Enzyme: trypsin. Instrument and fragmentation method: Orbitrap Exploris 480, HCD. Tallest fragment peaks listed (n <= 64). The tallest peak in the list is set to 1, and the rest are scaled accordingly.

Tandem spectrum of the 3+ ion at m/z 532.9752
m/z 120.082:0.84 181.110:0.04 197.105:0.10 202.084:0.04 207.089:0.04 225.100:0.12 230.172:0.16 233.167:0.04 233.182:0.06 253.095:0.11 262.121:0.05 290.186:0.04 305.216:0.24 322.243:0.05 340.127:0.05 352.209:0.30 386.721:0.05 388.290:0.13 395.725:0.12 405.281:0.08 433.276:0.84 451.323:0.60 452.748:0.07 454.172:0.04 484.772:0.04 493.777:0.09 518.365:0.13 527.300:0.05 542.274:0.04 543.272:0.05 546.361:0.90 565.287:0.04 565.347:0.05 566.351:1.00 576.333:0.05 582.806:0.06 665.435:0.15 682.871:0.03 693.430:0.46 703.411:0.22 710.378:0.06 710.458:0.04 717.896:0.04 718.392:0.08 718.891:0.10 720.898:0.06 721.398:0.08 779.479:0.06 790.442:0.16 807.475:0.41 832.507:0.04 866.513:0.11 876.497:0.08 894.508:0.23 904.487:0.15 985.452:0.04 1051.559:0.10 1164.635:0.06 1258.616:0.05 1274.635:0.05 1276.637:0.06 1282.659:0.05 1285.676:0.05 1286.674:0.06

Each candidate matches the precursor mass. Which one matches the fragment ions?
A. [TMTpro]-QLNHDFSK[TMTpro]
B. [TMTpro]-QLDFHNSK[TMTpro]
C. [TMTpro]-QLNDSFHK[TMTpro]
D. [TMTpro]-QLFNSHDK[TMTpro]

[TMTpro]-QLFNSHDK[TMTpro], labeled D. A count of matched b and y ions gives 5 for A, 5 for B, 5 for C and 15 for D.

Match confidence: 0.99
Ions assigned: [(120.08, "Imm-F"), (197.11, "int SH-CO"), (202.08, "int NS"), (207.09, "int SH-H2O"), (225.10, "int SH"), (253.10, "int HD"), (262.12, "int FN"), (305.22, "whole tag"), (340.13, "int SHD"), (352.21, "y3(2+)"), (386.72, "y4-H2O(2+)"), (395.73, "y4(2+)"), (405.28, "a1"), (433.28, "b1"), (451.32, "y1"), (452.75, "y5(2+)"), (454.17, "int NSHD"), (518.37, "a2"), (527.30, "prec-NH3(3+)"), (546.36, "b2"), (565.29, "b7-NH3(2+)"), (566.35, "y2"), (665.44, "a3"), (693.43, "b3"), (703.41, "y3"), (779.48, "a4"), (790.44, "y4"), (807.48, "b4"), (866.51, "a5"), (876.50, "b5-H2O"), (894.51, "b5"), (904.49, "y5"), (1051.56, "y6"), (1164.64, "y7")]